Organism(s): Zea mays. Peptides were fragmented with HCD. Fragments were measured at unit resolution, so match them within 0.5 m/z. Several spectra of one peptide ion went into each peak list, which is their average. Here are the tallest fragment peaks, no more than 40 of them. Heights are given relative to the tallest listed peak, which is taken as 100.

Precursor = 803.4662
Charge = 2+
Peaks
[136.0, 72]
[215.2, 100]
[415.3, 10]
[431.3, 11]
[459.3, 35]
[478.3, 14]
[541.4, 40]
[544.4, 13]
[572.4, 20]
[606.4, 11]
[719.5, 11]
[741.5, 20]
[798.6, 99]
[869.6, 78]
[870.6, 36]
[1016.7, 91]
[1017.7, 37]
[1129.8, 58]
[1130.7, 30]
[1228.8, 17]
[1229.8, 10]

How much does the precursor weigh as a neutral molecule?
That works out to 1604.918 Da: (m/z − 1.00728) × 2.

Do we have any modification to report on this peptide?
Modifications to report: none.

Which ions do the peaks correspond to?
[(136.0, "imm. Y"), (215.2, "b2+"), (459.3, "b4-H2O+"), (541.4, "y5+"), (572.4, "b5-H2O+"), (719.5, "b6-H2O+"), (741.5, "y7+"), (798.6, "y8+"), (869.6, "y9+"), (870.6, "y9+ iso1"), (1016.7, "y10+"), (1017.7, "y10+ iso1"), (1129.8, "y11+"), (1130.7, "y11+ iso1"), (1228.8, "y12+"), (1229.8, "y12+ iso1")]

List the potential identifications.
TIYVLFAGAEIPIAK
Match confidence: 99%
Runners-up: nothing close

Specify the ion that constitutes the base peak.
The annotation at m/z 215.2 is b2+, which stands for the first 2 residues (TI), charge 1+.

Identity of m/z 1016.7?
m/z 1016.7 is assigned as y10+, that is, the last 10 residues (FAGAEIPIAK), charge 1+.